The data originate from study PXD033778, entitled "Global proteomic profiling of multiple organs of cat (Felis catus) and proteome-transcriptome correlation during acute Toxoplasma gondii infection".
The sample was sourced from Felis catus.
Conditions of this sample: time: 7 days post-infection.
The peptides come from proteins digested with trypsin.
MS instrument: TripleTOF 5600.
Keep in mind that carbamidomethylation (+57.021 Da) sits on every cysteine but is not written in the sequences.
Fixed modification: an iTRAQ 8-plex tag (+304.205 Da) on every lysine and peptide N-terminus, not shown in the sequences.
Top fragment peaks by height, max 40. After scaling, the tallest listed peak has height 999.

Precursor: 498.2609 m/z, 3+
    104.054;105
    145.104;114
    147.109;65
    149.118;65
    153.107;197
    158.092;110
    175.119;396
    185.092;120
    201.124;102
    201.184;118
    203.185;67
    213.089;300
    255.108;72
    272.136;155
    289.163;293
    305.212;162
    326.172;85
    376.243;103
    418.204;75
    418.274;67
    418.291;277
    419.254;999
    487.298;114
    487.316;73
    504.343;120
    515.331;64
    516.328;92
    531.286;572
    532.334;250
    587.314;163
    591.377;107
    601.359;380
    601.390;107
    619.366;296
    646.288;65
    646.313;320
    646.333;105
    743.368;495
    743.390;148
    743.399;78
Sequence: NLSMPDLENR
Match confidence: very high, 99%
Calculated mass: 1491.7658 Da; Error: -3.3 ppm; Intensity explained: 72%; Species: Felis catus; Observed mass: 1491.761 Da; Order taken from the database: none
Peaks accounted for:
* 104.05 = immonium M
* 158.09 = y1-NH3
* 175.12 = y1
* 185.09 = internal PD-CO
* 201.12 = internal LS
* 213.09 = internal PD
* 272.14 = y2-NH3
* 289.16 = y2
* 305.21 = whole tag
* 326.17 = internal PDL
* 418.20 = y3
* 419.25 = b1
* 504.34 = a2
* 531.29 = y4
* 532.33 = b2
* 591.38 = a3
* 601.36 = b3-H2O
* 619.37 = b3
* 646.31 = y5
* 743.37 = y6